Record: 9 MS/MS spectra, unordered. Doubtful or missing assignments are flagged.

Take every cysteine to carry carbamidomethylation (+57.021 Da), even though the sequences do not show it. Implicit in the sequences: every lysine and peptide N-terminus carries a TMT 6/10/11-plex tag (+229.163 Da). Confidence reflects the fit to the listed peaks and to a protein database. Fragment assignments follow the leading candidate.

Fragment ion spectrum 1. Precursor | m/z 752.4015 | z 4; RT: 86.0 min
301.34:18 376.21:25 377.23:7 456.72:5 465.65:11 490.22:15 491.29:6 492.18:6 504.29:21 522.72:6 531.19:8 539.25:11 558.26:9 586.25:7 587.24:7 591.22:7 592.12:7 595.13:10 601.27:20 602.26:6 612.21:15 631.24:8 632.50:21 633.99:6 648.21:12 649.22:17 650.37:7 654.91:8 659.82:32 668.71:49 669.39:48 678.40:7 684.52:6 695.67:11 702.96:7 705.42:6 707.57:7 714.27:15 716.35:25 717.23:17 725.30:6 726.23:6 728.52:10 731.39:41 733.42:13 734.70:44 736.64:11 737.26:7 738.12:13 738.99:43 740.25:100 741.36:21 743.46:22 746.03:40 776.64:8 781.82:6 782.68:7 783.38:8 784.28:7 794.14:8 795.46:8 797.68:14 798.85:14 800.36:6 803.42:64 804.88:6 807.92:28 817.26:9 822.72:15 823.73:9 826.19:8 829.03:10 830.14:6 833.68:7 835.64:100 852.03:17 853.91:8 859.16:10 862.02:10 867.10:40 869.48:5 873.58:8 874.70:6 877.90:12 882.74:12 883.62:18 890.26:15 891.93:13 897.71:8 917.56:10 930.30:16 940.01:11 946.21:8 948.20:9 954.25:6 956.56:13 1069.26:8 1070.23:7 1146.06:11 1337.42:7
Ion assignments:
| m/z | ion |
|---|---|
| 376.21 | y1 |
| 504.29 | y2 |
| 601.27 | y3 |
| 301.34 | y3++ |
| 716.35 | y4 |
| 743.46 | y11++ |
| 835.64 | y13++ |
| 891.93 | y14++ |
| 586.25 | b3 |
| 1146.06 | b19++ |
| 558.26 | a3 or y8++ |
| 377.23 | y1 M+1 |
| 602.26 | y3 M+1 |
Best candidate: NLESSTSFQIPSQELASQIDPQK as its M+1 isotope
Assignment confidence: firm, 98%
Matched intensity: 18%
Bond coverage: 8 of 22
Protein match: Zinc finger protein 281 (Znf281, Q99LI5)

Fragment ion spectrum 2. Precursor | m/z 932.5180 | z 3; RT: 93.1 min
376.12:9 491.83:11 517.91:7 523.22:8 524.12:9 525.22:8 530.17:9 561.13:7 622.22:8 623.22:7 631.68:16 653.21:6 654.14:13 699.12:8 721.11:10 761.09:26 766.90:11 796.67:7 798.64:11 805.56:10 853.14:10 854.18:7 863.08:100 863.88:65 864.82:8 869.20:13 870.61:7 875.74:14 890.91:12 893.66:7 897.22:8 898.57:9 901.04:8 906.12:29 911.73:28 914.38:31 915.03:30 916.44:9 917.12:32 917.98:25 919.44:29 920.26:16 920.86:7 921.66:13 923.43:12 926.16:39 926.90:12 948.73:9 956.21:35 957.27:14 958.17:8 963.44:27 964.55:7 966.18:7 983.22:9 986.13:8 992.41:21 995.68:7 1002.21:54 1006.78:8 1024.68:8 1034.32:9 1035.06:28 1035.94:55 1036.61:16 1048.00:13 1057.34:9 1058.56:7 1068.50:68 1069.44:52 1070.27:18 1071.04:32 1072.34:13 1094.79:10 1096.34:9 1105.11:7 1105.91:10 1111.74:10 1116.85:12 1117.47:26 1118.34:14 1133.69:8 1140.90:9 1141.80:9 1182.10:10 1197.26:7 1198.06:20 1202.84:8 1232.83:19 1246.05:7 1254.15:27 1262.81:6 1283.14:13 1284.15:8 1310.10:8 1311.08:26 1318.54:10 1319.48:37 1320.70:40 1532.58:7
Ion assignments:
| m/z | ion |
|---|---|
| 766.90 | y14++ |
| 1117.47 | y20++ |
| 1182.10 | y21++ |
| 561.13 | b3 |
| 1262.81 | b9 |
| 805.56 | b12++ |
| 863.08 | b13++ |
| 919.44 | b14++ |
| 1048.00 | b17++ |
| 1105.11 | b18++ |
| 1140.90 | b19++ |
| 1197.26 | b20++ |
| 1254.15 | b21++ |
| 1310.10 | b22++ |
| 963.44 | b6-H2O or b15++ |
| 926.16 | p-H2O+++ |
Best candidate: TTETYRAPLPYSDISGLNALLLR as its M+2 isotope
Assignment confidence: good, 95%
Matched intensity: 20%
Bond coverage: 12 of 22
Protein match: GPI-anchor transamidase component PIGS (Pigs, Q6PD26)

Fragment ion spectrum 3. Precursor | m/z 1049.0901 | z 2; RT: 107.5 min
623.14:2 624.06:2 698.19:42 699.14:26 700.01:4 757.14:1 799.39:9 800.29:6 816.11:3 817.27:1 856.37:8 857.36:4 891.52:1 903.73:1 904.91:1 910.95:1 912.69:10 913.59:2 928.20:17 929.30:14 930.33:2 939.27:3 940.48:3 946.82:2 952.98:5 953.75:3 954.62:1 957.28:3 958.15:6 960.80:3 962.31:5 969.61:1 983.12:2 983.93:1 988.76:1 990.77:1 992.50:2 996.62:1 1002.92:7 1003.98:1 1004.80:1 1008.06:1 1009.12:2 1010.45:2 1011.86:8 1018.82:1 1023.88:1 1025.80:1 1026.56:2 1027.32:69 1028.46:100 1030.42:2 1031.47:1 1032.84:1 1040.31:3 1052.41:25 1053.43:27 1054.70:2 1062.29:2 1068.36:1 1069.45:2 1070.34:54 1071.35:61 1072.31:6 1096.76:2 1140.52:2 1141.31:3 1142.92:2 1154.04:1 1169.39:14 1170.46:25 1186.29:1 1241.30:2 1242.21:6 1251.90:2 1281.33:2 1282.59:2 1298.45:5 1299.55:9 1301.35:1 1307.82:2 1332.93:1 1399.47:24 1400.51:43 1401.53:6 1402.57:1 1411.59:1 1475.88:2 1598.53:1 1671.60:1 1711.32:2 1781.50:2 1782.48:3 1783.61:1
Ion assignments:
| m/z | ion |
|---|---|
| 698.19 | y7 |
| 799.39 | y8 |
| 928.20 | y9 |
| 1027.32 | y10 |
| 1140.52 | y11 |
| 1241.30 | y12 |
| 856.37 | b6 |
| 957.28 | b7 |
| 1070.34 | b8 |
| 1169.39 | b9 |
| 1298.45 | b10 |
| 1399.47 | b11 |
| 939.27 | b7-H2O |
| 1052.41 | b8-H2O |
| 1053.43 | b8-NH3 |
| 857.36 | b6 M+1 |
Best candidate: EVVEAVTIVETPPMVVVG
Assignment confidence: fair, 80%

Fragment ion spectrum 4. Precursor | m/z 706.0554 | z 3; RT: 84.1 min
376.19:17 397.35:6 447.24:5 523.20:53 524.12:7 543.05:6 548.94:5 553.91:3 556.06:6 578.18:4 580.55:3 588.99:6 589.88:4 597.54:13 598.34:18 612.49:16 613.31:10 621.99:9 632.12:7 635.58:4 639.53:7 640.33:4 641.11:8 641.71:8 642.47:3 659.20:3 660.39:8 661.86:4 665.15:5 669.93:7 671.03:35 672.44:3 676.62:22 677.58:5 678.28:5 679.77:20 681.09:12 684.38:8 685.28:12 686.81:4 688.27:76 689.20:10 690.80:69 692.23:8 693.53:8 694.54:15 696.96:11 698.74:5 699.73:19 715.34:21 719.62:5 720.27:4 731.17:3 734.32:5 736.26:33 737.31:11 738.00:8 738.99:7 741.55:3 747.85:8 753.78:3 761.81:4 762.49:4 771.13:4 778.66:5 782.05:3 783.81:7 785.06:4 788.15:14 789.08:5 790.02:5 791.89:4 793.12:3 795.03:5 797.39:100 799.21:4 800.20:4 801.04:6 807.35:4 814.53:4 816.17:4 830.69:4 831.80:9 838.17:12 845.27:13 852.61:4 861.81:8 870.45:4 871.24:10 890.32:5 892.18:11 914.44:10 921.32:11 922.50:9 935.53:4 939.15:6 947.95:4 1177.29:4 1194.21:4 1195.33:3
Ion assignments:
| m/z | ion |
|---|---|
| 376.19 | y1 |
| 523.20 | y2 |
| 736.26 | y4 |
| 892.18 | y6 |
| 838.17 | b5 |
| 641.11 | b10++ |
| 690.80 | b11++ |
| 797.39 | b13++ |
| 871.24 | b14++ |
| 921.32 | b6-H2O |
| 788.15 | b13-H2O++ |
| 621.99 | b3-H2O or y3 |
| 524.12 | y2 M+1 |
| 737.31 | y4 M+1 |
Best candidate: CSYVVTN[Deamidated]GLGVNVFK
Assignment confidence: good, 90%
Matched intensity: 35%
Bond coverage: 6 of 14
Protein match: Nicotinamide phosphoribosyltransferase (Nampt, Q99KQ4)

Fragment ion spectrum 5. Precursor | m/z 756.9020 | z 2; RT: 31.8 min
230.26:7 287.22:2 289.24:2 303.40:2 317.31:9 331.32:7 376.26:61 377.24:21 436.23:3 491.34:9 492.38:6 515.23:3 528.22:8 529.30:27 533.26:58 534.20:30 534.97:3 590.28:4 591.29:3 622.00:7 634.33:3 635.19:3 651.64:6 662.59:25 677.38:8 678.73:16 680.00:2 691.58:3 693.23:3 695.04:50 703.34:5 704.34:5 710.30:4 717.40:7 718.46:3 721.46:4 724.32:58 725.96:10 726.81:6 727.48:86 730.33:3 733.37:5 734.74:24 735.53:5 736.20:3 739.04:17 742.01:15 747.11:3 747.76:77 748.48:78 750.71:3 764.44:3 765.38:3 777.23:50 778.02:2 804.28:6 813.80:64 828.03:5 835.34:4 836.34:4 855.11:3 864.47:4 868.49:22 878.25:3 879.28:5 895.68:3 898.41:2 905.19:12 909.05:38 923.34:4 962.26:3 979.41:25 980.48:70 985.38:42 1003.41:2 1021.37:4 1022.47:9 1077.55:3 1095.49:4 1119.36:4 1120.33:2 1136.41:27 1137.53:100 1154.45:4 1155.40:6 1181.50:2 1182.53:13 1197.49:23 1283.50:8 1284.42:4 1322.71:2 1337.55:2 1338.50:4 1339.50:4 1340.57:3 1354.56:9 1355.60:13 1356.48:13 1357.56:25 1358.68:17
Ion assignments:
| m/z | ion |
|---|---|
| 376.26 | y1 |
| 491.34 | y2 |
| 590.28 | y3 |
| 677.38 | y4 |
| 764.44 | y5 |
| 979.41 | y7 |
| 1181.50 | y9 |
| 331.32 | b1 |
| 533.26 | b3 |
| 634.33 | b4 |
| 748.48 | b5 |
| 835.34 | b6 |
| 1021.37 | b8 |
| 1136.41 | b9 |
| 1077.55 | y8-NH3 |
| 515.23 | b3-H2O |
| 730.33 | b5-H2O |
| 1003.41 | b8-H2O |
| 747.76 | p-H2O++ |
| 377.24 | y1 M+1 |
Best candidate: TSDTNSSVDK as its M+1 isotope
Assignment confidence: good, 95%
Matched intensity: 27%
Bond coverage: 8 of 9
Protein match: Muscarinic acetylcholine receptor M3 (Chrm3, Q9ERZ3)

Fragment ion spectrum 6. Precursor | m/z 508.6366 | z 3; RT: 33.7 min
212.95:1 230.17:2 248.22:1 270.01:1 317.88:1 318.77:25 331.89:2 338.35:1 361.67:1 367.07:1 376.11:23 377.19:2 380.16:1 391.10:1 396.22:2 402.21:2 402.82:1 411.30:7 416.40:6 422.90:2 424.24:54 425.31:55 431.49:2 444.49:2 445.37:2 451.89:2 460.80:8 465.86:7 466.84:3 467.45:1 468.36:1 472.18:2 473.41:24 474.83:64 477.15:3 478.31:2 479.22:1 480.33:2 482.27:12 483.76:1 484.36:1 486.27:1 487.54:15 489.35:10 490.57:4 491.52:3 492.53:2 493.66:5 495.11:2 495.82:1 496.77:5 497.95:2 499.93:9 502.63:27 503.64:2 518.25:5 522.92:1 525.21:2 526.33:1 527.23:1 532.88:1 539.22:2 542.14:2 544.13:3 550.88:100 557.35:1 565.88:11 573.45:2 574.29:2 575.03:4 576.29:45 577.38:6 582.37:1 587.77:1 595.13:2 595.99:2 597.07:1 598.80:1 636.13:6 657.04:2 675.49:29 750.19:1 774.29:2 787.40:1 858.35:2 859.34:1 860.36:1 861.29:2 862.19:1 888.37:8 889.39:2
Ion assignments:
| m/z | ion |
|---|---|
| 376.11 | y1 |
| 489.35 | y2 |
| 576.29 | y3 |
| 675.49 | y4 |
| 774.29 | y5 |
| 888.37 | y6 |
| 550.88 | y8++ |
| 424.24 | b2 |
| 636.13 | b4 |
| 318.77 | b4++ |
| 425.31 | b6++ |
| 474.83 | b7++ |
| 518.25 | b8++ |
| 575.03 | b9++ |
| 565.88 | b9-H2O++ |
| 377.19 | y1 M+1 |
| 577.38 | y3 M+1 |
| 889.39 | y6 M+1 |
Best candidate: GHPN[Deamidated]NVVSIK
Assignment confidence: good, 90%
Runners-up: GHPNN[Deamidated]VVSIK - speculative, 5%
The site of the modification is ambiguous.
Matched intensity: 67%
Bond coverage: 7 of 9
Protein match: Kinesin-like protein KIF21B (Kif21b, Q9QXL1)

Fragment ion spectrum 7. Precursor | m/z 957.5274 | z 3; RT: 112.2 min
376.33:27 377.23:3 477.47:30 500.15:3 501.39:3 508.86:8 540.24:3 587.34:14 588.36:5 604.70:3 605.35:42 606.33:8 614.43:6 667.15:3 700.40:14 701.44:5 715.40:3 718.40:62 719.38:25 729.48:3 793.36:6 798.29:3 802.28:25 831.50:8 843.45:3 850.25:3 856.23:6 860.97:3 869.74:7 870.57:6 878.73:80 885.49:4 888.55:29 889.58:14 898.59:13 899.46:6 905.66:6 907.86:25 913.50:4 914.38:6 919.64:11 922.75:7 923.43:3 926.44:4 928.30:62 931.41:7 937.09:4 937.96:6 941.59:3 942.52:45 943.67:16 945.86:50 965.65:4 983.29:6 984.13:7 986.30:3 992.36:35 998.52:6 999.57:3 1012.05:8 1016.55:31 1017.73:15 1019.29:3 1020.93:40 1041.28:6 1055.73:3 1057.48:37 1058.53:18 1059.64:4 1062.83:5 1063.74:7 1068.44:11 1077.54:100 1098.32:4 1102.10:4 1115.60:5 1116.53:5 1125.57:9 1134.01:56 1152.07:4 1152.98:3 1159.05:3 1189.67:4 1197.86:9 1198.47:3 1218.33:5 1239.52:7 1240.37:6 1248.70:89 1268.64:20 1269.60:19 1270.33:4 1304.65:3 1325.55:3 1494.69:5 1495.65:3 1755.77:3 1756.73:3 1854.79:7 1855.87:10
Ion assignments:
| m/z | ion |
|---|---|
| 376.33 | y1 |
| 477.47 | y2 |
| 605.35 | y3 |
| 718.40 | y4 |
| 831.50 | y5 |
| 888.55 | y6 |
| 1016.55 | y8 |
| 508.86 | y8++ |
| 1115.60 | y9 |
| 802.28 | y13++ |
| 907.86 | y15++ |
| 501.39 | b3 |
| 614.43 | b4 |
| 729.48 | b5 |
| 843.45 | b6 |
| 942.52 | b7 |
| 1057.48 | b8 |
| 1268.64 | b10 |
| 1494.69 | b12 |
| 1755.77 | b14 |
| 878.73 | b14++ |
| 928.30 | b15++ |
| 992.36 | b17++ |
| 1020.93 | b18++ |
| 1077.54 | b19++ |
| 1134.01 | b20++ |
| 1197.86 | b21++ |
| 587.34 | y3-H2O |
| 700.40 | y4-H2O |
| 941.59 | y7-H2O |
| 998.52 | y8-H2O |
| 898.59 | y15-H2O++ |
| 377.23 | y1 M+1 |
| 606.33 | y3 M+1 |
| 719.38 | y4 M+1 |
| 889.58 | y6 M+1 |
| 943.67 | b7 M+1 |
| 1017.73 | y8 M+1 |
| 1058.53 | b8 M+1 |
| 1269.60 | b10 M+1 |
| 1495.65 | b12 M+1 |
| 1756.73 | b14 M+1 |
Best candidate: SALLDNVDPNPENFVGAGIIQTK
Assignment confidence: firm, 99%
Matched intensity: 70%
Bond coverage: 16 of 22
Protein match: AP-2 complex subunit alpha-1 (Ap2a1, P17426)

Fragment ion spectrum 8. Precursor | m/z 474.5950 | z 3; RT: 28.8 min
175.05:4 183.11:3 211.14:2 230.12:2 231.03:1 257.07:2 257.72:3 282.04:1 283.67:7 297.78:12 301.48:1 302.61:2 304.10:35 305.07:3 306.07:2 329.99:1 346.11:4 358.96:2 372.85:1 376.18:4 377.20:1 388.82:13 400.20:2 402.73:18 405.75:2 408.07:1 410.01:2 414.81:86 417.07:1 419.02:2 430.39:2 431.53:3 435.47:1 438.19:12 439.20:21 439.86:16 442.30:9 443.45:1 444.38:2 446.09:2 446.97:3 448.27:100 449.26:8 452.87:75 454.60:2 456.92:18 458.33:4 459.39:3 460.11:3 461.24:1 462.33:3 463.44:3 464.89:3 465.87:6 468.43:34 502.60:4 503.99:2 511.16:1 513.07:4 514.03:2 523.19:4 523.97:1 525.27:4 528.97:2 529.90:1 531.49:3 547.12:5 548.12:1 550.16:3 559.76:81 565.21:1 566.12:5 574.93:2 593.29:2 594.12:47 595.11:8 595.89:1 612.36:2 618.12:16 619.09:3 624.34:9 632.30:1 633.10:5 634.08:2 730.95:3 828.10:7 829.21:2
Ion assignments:
| m/z | ion |
|---|---|
| 175.05 | y1 |
| 304.10 | y2 |
| 419.02 | y3 |
| 618.12 | y5 |
| 828.10 | y7 |
| 414.81 | y7++ |
| 456.92 | b3 |
| 594.12 | b4 |
| 297.78 | b4++ |
| 346.11 | b5++ |
| 402.73 | b6++ |
| 438.19 | b7++ |
| 559.76 | b9++ |
| 624.34 | b10++ |
| 439.20 | b3-H2O |
| 468.43 | p-H2O+++ |
| 595.11 | b4 M+1 |
| 619.09 | y5 M+1 |
| 829.21 | y7 M+1 |
Best candidate: VAGHPLAQN[Deamidated]ER
Assignment confidence: firm, 99%
Matched intensity: 53%
Bond coverage: 8 of 10
Protein match: Sorting nexin-3 (Snx3, O70492)

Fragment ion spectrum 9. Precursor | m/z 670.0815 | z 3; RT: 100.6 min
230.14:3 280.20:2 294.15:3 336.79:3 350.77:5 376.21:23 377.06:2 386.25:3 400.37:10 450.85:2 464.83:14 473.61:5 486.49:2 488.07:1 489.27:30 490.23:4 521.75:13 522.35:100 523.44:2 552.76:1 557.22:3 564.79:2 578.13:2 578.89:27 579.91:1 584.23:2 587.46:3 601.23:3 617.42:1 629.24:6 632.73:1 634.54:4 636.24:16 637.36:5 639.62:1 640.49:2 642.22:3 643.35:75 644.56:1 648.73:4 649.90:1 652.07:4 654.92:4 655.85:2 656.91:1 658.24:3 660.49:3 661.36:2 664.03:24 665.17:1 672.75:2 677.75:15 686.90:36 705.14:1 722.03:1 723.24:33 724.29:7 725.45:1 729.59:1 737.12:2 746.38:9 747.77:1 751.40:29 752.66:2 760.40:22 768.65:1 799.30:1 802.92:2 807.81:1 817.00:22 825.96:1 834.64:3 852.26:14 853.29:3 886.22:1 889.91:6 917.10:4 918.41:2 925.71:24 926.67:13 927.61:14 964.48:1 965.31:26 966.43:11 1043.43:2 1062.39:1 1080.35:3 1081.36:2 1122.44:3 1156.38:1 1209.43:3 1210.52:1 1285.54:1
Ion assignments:
| m/z | ion |
|---|---|
| 376.21 | y1 |
| 489.27 | y2 |
| 636.24 | y3 |
| 723.24 | y4 |
| 852.26 | y5 |
| 965.31 | y6 |
| 1080.35 | y7 |
| 1209.43 | y8 |
| 654.92 | y9++ |
| 294.15 | b1++ |
| 350.77 | b2++ |
| 400.37 | b3++ |
| 464.83 | b4++ |
| 522.35 | b5++ |
| 578.89 | b6++ |
| 643.35 | b7++ |
| 686.90 | b8++ |
| 760.40 | b9++ |
| 817.00 | b10++ |
| 677.75 | b8-H2O++ |
| 751.40 | b9-H2O++ |
| 664.03 | p-H2O+++ |
| 377.06 | y1 M+1 |
| 490.23 | y2 M+1 |
| 637.36 | y3 M+1 |
| 724.29 | y4 M+1 |
| 853.29 | y5 M+1 |
| 966.43 | y6 M+1 |
| 1081.36 | y7 M+1 |
| 1210.52 | y8 M+1 |
Best candidate: KLVEDLESFLK
Assignment confidence: firm, 99%
Matched intensity: 74%
Bond coverage: 10 of 10
Protein match: Sodium/potassium-transporting ATPase subunit beta-3 (Atp1b3, P97370)

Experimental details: The sample was sourced from Mus musculus. Enzyme used for proteolysis: trypsin. The fragments were produced by CID. Fragments were measured at unit resolution, so match them within 0.5 m/z.